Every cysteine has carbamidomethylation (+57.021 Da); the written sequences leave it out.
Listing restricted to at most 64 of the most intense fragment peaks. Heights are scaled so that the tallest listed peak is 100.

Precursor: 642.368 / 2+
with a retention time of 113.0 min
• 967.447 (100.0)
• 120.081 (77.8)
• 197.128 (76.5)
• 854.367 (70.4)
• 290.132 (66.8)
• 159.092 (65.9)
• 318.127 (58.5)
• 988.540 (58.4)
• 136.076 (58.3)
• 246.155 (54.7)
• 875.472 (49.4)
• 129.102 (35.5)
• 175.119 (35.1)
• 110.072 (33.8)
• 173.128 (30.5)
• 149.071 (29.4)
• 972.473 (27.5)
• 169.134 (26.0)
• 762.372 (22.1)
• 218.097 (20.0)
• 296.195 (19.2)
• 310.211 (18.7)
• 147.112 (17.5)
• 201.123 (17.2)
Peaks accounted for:
y1 175.119
y7 762.372
y9 988.540
b2 197.128
b3 296.195
a2 169.134
internal PVL 310.211
Candidate: VPVLISDSGQLR
Match confidence: 0.90
Calculated mass: 1282.7245 Da; Cleavages seen: 4 of 11; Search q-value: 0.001

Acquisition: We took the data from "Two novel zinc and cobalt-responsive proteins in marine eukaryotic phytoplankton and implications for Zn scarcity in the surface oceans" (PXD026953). Conditions of this sample: organism: Thalassiosira pseudonana; strain: CCMP1335; material: whole cells; treatment: zinc added (no cobalt); time: log phase; medium: EDTA-buffered trace metal seawater medium. Proteins were proteolysed with trypsin. The spectra were recorded on Q Exactive.